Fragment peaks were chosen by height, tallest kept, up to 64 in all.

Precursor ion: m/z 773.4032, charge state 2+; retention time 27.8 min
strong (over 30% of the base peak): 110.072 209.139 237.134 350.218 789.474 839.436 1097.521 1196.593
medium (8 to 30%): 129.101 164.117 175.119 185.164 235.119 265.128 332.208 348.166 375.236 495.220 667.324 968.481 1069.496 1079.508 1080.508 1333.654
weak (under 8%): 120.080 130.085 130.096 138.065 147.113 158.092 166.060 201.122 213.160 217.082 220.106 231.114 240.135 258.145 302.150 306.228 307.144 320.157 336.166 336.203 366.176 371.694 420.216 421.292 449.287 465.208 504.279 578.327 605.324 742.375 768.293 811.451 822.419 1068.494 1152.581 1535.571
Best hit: LVHVEEPHTETVR
ID confidence: 0.99
Modified residues: none
Bond coverage: 10 of 12
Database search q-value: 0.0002
Species: Homo sapiens
Observed mass: 1544.792 Da
Peak assignments: y1+ at 175.119, y3+ at 375.236, y4+ at 504.279, y5+ at 605.324, y6+ at 742.375, y6++ at 371.694, y7+ at 839.436, y7++ at 420.216, y8+ at 968.481, y9+ at 1097.521, y10+ at 1196.593, y11+ at 1333.654, y11++ at 667.324, b2+ at 213.160, b3+ at 350.218, b4+ at 449.287, b5+ at 578.327, y1-NH3+ at 158.092, y7-NH3+ at 822.419, y9-H2O+ at 1079.508, y9-NH3+ at 1080.508, b3-H2O+ at 332.208, a2+ at 185.164, a4+ at 421.292, int(TV) at 201.122, int(VH-CO) at 209.139, int(PH) at 235.119, int(VH) at 237.134, int(PHT) at 336.166, int(VHV) at 336.203, int(HVE-H2O) at 348.166, int(HVE) at 366.176, int(EPHT) at 465.208, int(HVEE) at 495.220, imm. H at 110.072

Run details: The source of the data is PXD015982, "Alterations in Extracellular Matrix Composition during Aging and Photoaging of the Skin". The material is from Homo sapiens. Sample conditions: material: skin, inner arm (sun-protected); extract: cellular fraction (NaCl/CHAPS). Protein cleavage by trypsin. The mass spectrometer used for acquisition was LTQ Orbitrap Velos.